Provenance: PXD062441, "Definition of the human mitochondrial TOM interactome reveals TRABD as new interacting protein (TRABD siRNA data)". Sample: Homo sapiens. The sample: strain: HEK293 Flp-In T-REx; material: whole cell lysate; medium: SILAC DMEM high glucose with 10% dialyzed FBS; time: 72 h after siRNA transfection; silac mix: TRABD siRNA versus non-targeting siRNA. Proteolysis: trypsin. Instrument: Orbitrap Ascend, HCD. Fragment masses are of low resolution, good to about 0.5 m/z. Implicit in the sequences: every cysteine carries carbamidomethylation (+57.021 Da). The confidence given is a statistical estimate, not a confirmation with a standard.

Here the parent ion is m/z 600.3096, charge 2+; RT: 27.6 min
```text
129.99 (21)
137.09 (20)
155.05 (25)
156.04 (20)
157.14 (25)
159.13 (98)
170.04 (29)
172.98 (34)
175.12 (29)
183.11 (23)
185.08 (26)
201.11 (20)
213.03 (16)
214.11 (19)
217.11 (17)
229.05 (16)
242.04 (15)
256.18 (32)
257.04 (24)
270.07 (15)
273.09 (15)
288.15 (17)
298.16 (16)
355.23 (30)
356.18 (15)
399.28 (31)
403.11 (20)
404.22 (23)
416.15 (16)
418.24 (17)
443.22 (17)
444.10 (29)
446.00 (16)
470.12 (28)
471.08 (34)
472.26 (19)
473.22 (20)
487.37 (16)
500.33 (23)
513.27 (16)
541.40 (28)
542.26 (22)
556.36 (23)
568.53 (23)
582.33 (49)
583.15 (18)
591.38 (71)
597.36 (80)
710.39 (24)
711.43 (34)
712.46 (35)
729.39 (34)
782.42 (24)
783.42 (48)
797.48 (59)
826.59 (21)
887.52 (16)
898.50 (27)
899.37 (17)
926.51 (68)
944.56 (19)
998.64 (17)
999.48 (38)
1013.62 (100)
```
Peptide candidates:
  WSETQNVVTK(+8) (prob. 99%)
PTMs: a heavy SILAC label on K10
Formula: C46[13C]6H82N12[15N]2O18
Monoisotopic mass: 1198.6074 Da
Mass error: -2.3 ppm
Bonds covered: 6 of 9
Source protein: Coiled-coil domain-containing protein 43 (CCDC43, Q96MW1)
Location: 84-93
Order not fixed by the main ion series: T4-V7
Annotation:
155.05: y1
256.18: y2
355.23: y3
797.48: y7
399.28: y7++
926.51: y8
1013.62: y9
403.11: b3
944.56: b8
137.09: y1-H2O
591.38: precursor-H2O++